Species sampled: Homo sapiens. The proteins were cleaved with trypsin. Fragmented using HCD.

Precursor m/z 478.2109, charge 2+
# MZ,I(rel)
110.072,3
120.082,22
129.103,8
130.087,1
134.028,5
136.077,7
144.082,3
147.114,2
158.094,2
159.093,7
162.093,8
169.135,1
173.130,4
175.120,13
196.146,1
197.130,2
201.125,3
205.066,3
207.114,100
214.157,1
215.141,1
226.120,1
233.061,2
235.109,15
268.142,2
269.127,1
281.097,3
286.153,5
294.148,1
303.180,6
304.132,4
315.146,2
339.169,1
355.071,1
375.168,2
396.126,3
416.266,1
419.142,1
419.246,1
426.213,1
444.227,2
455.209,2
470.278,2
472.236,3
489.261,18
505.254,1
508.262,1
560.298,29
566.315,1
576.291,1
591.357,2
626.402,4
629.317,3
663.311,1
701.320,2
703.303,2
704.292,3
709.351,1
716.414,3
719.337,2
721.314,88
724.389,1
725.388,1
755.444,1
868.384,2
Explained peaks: [(175.120, "y1 +R"), (303.180, "y2 +Q"), (489.261, "y3 +W"), (560.298, "y4 +A"), (235.109, "b2 +SF"), (158.094, "y1-NH3"), (286.153, "y2-NH3"), (472.236, "y3-NH3"), (703.303, "y5-NH3"), (207.114, "a2"), (315.146, "int(WQ)"), (120.082, "imm. F"), (159.093, "imm. W")]
Peptide call: SFC[+57.0215]AWQR at M+1
Estimated probability: 0.45
Not ruled out: SFC[+57.0215]AWQ[+0.9840]R (0.25); another sequence or form (0.30)
Deamidation and a 13C precursor both add about 1 Da.